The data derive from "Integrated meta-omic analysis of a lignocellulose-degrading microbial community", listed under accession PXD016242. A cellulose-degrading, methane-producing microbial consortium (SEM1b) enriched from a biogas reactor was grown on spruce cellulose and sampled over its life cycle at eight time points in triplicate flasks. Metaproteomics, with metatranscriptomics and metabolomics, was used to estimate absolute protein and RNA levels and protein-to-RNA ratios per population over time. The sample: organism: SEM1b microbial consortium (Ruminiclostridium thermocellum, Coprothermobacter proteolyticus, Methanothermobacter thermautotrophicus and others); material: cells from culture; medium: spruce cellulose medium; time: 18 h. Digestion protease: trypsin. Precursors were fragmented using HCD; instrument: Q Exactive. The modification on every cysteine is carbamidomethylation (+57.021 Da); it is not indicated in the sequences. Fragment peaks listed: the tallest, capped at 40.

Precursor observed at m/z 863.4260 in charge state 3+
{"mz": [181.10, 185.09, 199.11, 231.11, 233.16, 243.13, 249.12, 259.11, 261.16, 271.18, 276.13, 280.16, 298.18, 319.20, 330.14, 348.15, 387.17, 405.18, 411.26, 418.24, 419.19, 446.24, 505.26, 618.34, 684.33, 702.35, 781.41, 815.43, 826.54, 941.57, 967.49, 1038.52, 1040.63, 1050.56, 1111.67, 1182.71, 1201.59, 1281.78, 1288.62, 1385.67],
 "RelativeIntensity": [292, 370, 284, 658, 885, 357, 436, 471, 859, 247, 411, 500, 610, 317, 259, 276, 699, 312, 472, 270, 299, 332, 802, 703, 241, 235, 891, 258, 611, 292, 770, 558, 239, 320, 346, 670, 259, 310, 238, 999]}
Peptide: EFQPTVIWTTPSYAWYLGETAK
Confidence: 99%
Not ruled out: nothing close
Mods: none; Formula: C124H174N26O35; Precursor mass error: -2.8 ppm; Source protein: Phenylacetate--CoA ligase (Cthe_2792, A3DJ62); Residues: 180-201
Assignments:
319.20	y3 +TAK
505.26	y5 +GE
618.34	y6 +L
781.41	y7 +Y
967.49	y8 +W
1038.52	y9 +A
1201.59	y10 +Y
1288.62	y11 +S
1385.67	y12 +P
405.18	b3 +EFQ
702.35	b6 +PTV
815.43	b7 +I
259.11	b2-H2O
387.17	b3-H2O
684.33	b6-H2O
249.12	a2
181.10	int. PT-H2O
185.09	int. PS
199.11	int. PT
276.13	int. FQ
280.16	int. PTV-H2O
298.18	int. PTV
330.14	int. PSY-H2O
348.15	int. PSY
411.26	int. PTVI
419.19	int. PSYA
Apparently also in the isolation window: AGGLFVAAVDPLSLGVLK [z=2] - b5 446.24, y8 826.54, y9 941.57, y10 1040.63, y11 1111.67, y12 1182.71, y13 1281.78